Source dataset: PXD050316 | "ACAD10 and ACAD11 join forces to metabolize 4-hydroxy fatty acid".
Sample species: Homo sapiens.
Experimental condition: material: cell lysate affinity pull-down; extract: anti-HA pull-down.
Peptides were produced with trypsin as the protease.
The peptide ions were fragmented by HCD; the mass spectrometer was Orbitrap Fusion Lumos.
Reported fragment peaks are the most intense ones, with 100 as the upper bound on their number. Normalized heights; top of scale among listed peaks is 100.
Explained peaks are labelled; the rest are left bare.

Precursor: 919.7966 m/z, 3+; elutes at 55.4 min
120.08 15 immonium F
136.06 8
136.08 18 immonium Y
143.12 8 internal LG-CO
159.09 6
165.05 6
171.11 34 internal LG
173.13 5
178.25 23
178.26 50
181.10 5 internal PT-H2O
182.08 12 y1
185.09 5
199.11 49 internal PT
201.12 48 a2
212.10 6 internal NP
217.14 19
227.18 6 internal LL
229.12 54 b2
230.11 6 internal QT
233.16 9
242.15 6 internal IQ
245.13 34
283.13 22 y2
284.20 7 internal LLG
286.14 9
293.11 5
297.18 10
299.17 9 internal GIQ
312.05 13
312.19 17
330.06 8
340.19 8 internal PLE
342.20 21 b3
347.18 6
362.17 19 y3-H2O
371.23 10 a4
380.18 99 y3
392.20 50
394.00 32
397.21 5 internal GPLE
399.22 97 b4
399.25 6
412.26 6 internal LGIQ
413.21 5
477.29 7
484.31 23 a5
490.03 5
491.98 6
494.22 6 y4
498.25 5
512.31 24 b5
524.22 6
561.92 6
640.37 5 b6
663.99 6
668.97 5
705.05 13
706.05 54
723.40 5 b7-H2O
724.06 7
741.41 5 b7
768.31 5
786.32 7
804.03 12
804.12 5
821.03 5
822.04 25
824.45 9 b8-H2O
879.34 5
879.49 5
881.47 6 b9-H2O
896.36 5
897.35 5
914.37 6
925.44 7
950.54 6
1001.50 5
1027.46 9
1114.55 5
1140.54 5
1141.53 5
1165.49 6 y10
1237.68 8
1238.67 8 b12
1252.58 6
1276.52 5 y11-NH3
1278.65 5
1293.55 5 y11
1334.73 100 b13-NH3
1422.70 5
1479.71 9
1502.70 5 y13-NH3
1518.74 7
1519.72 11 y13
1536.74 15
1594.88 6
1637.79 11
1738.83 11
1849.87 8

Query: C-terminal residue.
Y = tyrosine.

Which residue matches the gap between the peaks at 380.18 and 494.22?
The match is asparagine (N): gap 114.04, residue mass 114.04.

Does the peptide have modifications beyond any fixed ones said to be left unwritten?
No, there is none to report.

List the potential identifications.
{"DLLGIQTTGPLELLQFDHGQSNPTY": 0.99}

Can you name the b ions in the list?
b2, b3, b4, b5, b6, b7 and b12.

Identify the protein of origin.
Acyl-CoA dehydrogenase family member 10 (ACAD10, Q6JQN1), residues 276 to 300.

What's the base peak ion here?
You are looking at b13-NH3 at m/z 1334.73, which corresponds to the first 13 residues (DLLGIQTTGPLEL), charge 1+ after loss of ammonia.